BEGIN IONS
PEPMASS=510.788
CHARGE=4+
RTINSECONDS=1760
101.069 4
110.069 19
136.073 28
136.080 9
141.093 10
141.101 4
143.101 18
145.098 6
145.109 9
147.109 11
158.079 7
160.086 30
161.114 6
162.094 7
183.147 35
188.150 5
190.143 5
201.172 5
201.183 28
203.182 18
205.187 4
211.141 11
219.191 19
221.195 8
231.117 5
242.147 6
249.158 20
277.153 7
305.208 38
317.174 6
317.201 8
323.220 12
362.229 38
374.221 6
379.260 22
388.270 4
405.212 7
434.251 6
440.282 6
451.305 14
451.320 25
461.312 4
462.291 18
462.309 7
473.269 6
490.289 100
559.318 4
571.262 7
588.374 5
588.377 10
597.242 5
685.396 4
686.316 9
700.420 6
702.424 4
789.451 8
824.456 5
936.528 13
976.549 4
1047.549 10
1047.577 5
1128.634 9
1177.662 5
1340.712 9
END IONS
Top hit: [iTRAQ8plex]-GQPIYIQFSNHK[iTRAQ8plex] (confident, 99%)
Modifications: an iTRAQ 8-plex tag on the N-terminus and an iTRAQ 8-plex tag on K12; Elemental formula: C80[13C]14H146N24[15N]2O24; Monoisotopic mass: 2039.1414 Da; Share of listed intensity explained: 39%; Protein: Polypyrimidine tract-binding protein 1 (Ptbp1, P17225); Taxon: Mus musculus; Precursor neutral mass: 2039.123 Da; Residues the ladder does not order: P3-I4, I6-Q7
Identified fragments: [(451.320, "y1"), (588.377, "y2"), (702.424, "y3"), (789.451, "y4"), (936.528, "y5"), (1177.662, "y7"), (1340.712, "y8"), (362.229, "b1"), (490.289, "b2"), (700.420, "b4"), (685.396, "y3-NH3"), (1047.549, "y6-NH3"), (473.269, "b2-NH3"), (462.291, "a2"), (405.212, "int. YIQ"), (110.069, "imm H"), (136.073, "imm Y")]

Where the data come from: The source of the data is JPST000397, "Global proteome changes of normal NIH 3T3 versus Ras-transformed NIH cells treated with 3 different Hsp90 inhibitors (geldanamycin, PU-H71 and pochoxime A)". The sample originates from Mus musculus. The sample: material: cultured fibroblast cells; time: 24 h treatment; medium: DMEM with 10% fetal bovine serum; mixed in run: normal NIH-3T3 and Ras-transformed NIH-3T3 cells treated with vehicle (DMSO), geldanamycin, PU-H71 or pochoxime A. Protease for the digest: trypsin. Acquired on TripleTOF 5600.